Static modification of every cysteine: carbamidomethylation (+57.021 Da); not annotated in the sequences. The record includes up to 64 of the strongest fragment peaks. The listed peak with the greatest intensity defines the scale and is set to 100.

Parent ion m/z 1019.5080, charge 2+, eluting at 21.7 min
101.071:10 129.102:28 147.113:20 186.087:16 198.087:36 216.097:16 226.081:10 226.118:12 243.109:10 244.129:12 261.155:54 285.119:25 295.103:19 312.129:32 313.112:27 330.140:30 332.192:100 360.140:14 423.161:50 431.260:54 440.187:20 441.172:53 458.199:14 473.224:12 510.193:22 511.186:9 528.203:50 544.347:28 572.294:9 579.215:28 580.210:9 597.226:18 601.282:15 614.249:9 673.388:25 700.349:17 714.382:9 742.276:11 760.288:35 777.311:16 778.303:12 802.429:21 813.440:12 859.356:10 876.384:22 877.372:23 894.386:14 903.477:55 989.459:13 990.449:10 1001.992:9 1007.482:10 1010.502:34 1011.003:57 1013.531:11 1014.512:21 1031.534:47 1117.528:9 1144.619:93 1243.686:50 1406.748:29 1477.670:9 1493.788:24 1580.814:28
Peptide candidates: {"QGGSQSSYVLQTEELVANK": "99%"}
Mods: none
Monoisotopic mass: 2037.0015 Da
Mass error: -0.0 ppm
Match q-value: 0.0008
Source protein: Semenogelin-1 (SEMG1, P04279)
Protein positions: 187-205
Organism: Homo sapiens
Observed mass: 2037.001 Da
Residues whose order the peaks leave open: Q1-G2
Peaks accounted for: y(1)+ (147.113), y(2)+ (261.155), y(3)+ (332.192), y(4)+ (431.260), y(5)+ (544.347), y(6)+ (673.388), y(7)+ (802.429), y(8)+ (903.477), y(9)+ (1031.534), y(10)+ (1144.619), y(11)+ (1243.686), y(12)+ (1406.748), y(13)+ (1493.788), y(14)+ (1580.814), b(2)+ (186.087), b(3)+ (243.109), b(4)+ (330.140), b(5)+ (458.199), b(9)+ (894.386), b(10)+ (1007.482), y(1)-H2O+ (129.102), y(2)-NH3+ (244.129), y(9)-H2O+ (1013.531), y(9)-NH3+ (1014.512), b(3)-NH3+ (226.081), b(4)-H2O+ (312.129), b(4)-NH3+ (313.112), b(5)-H2O+ (440.187), b(5)-NH3+ (441.172), b(6)-NH3+ (528.203), b(7)-H2O+ (614.249), b(8)-H2O+ (777.311), b(8)-NH3+ (778.303), b(9)-H2O+ (876.384), b(9)-NH3+ (877.372), b(10)-H2O+ (989.459), b(10)-NH3+ (990.449), b(11)-H2O+ (1117.528), a(1)+ (101.071), parent-H2O++ (1010.502), int. SQ-H2O (198.087), int. SQ (216.097), int. TEE (360.140), int. TEEL (473.224), parent-H2O++ M+1 (1011.003)

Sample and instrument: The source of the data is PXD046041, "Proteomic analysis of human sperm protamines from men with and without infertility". Derived from Homo sapiens. Sample details: material: sperm; extract: acid-extracted protamines, gel bands of protamine 1 and 2. The protease used was trypsin. The data come from Orbitrap Fusion Lumos.